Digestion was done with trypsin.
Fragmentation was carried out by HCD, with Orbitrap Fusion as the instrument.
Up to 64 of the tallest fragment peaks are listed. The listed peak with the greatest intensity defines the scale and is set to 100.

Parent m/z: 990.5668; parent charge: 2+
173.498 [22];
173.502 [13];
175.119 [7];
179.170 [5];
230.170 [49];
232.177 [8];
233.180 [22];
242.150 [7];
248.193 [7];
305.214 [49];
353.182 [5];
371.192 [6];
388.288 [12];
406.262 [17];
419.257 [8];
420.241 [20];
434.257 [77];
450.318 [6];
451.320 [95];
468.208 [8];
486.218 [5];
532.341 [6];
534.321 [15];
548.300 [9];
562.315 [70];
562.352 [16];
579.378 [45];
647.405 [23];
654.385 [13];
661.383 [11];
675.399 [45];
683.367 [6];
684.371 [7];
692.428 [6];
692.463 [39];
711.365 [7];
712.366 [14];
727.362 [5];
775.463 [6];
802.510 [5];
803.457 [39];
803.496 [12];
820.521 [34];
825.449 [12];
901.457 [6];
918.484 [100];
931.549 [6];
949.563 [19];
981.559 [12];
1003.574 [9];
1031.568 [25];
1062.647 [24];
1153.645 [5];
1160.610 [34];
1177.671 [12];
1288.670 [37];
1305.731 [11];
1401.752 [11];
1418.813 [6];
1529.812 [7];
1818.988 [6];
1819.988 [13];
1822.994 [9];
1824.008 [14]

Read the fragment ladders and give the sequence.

Converting the precursor at m/z 990.5668 (2+) to neutral mass gives 1979.119 Da.

y series, reading in from the C-terminus, initial value water plus a proton (19.018):
y1 451.320: +432.302 = K(+304.21)
y2 579.378: +128.058 = Q
y3 692.463: +113.085 = L/I
y4 820.521: +128.058 = Q
y5 949.563: +129.042 = E
y6 1062.647: +113.084 = L/I
y7 1177.671: +115.024 = D
y8 1305.731: +128.060 = Q
y9 1418.813: +113.082 = L/I
From the final y ion to the full peptide (MH+): 561.31 = a gap that fits A + W, or E + Q, after taking off the terminal +304.21 (order open)

b ladder, starting at 1.007 for a proton, read from the N-terminus:
b1 434.257: +433.250 = E with the terminal +304.21
b2 562.315: +128.058 = Q
b3 675.399: +113.084 = L/I
b4 803.457: +128.058 = Q
b5 918.484: +115.027 = D
b6 1031.568: +113.084 = L/I
b7 1160.610: +129.042 = E
b8 1288.670: +128.060 = Q
b9 1401.752: +113.082 = L/I
b10 1529.812: +128.060 = Q
From the final b ion to the whole peptide (MH+ minus water): 432.30 = K(+304.21)

So the match is [TMTpro]-EQLQDLEQLQK[TMTpro], and its mass works out to 1979.118 Da. The ladders do not distinguish L from I.

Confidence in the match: 0.99
Peak annotations: 242.150 is internal QL, 305.214 is cleaved tag, 353.182 is internal LEQ-H2O, 371.192 is internal LEQ, 406.262 is a1+, 434.257 is b1+, 451.320 is y1+, 486.218 is internal QDLE, 534.321 is a2+, 562.315 is b2+, 562.352 is y2-NH3+, 579.378 is y2+, 647.405 is a3+, 675.399 is b3+, 692.463 is y3+, 775.463 is a4+, 802.510 is y4-H2O+, 803.457 is b4+, 803.496 is y4-NH3+, 820.521 is y4+, 901.457 is b5-NH3+, 918.484 is b5+, 931.549 is y5-H2O+, 949.563 is y5+, 981.559 is parent-H2O++, 1003.574 is a6+, 1031.568 is b6+, 1062.647 is y6+, 1160.610 is b7+, 1177.671 is y7+, 1288.670 is b8+, 1305.731 is y8+, 1401.752 is b9+, 1418.813 is y9+, 1529.812 is b10+